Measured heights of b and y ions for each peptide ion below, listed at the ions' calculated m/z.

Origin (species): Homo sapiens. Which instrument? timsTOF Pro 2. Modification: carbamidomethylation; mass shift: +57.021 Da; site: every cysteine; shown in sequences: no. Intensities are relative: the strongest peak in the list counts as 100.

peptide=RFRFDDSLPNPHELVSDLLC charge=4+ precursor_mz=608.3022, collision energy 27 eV
<peaks>
292.133|43 [y2],
624.810|57 [b10^2],
722.373|33 [b5],
806.387|28 [b13^2],
862.929|48 [b14^2],
955.979|100 [b16^2],
1013.492|58 [b17^2],
1070.035|65 [b18^2]
</peaks>

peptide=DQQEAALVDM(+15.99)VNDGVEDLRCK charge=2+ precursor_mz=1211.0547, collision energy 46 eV
<peaks>
244.093|9 [b2],
572.231|71 [b5],
576.329|100 [y4],
691.356|51 [y5],
976.488|39 [y8],
1216.551|63 [b11],
1330.594|58 [b12],
1451.662|48 [y12]
</peaks>

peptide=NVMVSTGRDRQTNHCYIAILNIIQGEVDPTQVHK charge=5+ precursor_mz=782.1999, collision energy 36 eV
<peaks>
284.172|24 [y2],
383.240|63 [y3],
412.717|60 [y7^2],
462.251|69 [y8^2],
526.772|100 [y9^2],
555.283|71 [y10^2],
612.346|50 [y5],
619.312|73 [y11^2],
675.854|52 [y12^2],
709.399|76 [y6],
789.418|80 [y14^2],
824.426|65 [y7],
923.495|25 [y8],
938.020|71 [y17^2],
960.434|30 [b16^2],
960.457|34 [b9],
994.562|56 [y18^2],
1016.976|33 [b17^2],
1052.494|56 [b18^2],
1052.537|46 [y9],
1109.036|25 [b19^2],
1109.559|31 [y10],
1165.578|24 [b20^2],
1222.600|39 [b21^2],
1224.639|42 [y21^2],
1237.617|67 [y11],
1350.701|29 [y12],
1648.319|5 [b29^2]
</peaks>

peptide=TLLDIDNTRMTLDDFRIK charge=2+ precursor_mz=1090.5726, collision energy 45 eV
<peaks>
563.366|48 [y4],
678.393|100 [y5],
785.404|9 [b7],
1007.552|43 [y8],
1617.779|47 [b14]
</peaks>

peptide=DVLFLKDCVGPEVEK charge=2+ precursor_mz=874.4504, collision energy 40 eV
<peaks>
215.103|36 [b2],
276.155|40 [y2],
328.187|100 [b3],
375.224|95 [y3],
475.255|85 [b4],
504.266|27 [y4],
588.339|7 [b5],
601.319|40 [y5],
658.341|93 [y6],
716.434|18 [b6],
757.409|14 [y7],
831.461|12 [b7],
917.440|30 [y8],
991.492|10 [b8],
1032.467|57 [y9],
1090.560|19 [b9],
1147.582|18 [b10],
1160.562|58 [y10],
1273.646|25 [y11],
1373.677|17 [b12],
1420.714|26 [y12],
1472.745|4 [b13],
1533.798|13 [y13],
1601.788|15 [b14]
</peaks>

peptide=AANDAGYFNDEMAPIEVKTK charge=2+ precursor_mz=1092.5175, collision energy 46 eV
<peaks>
248.160|84 [y2],
443.188|70 [b5],
663.273|93 [b7],
814.503|48 [y7],
885.540|50 [y8],
924.385|33 [b9],
1016.581|100 [y9],
1039.412|73 [b10],
1145.623|47 [y10],
1299.495|76 [b12],
1370.532|21 [b13],
1374.693|66 [y12]
</peaks>

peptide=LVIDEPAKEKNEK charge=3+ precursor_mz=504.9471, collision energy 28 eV
<peaks>
213.160|27 [b2],
326.244|15 [b3],
390.198|22 [y3],
423.738|15 [y7^2],
472.264|88 [y8^2],
518.293|39 [y4],
536.785|50 [y9^2],
570.313|25 [b5],
594.299|12 [y10^2],
647.336|26 [y5],
650.841|100 [y11^2],
700.375|18 [y12^2],
775.431|22 [y6],
846.468|15 [y7],
943.521|52 [y8],
995.541|10 [b9],
1072.563|8 [y9],
1187.590|16 [y10]
</peaks>

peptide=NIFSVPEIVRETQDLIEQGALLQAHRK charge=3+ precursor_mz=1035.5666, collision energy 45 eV
<peaks>
303.214|36 [y2],
375.203|65 [b3],
440.273|44 [y3],
462.235|71 [b4],
511.310|100 [y4],
752.453|73 [y6],
871.460|92 [b15^2],
900.483|69 [b8],
936.574|51 [y8],
1085.063|78 [b19^2],
1121.654|41 [y10],
1233.666|72 [b22^2],
1250.696|61 [y11],
1272.698|33 [y22^2],
1322.232|50 [y23^2],
1365.749|24 [y24^2],
1439.283|73 [y25^2],
1628.828|61 [b14]
</peaks>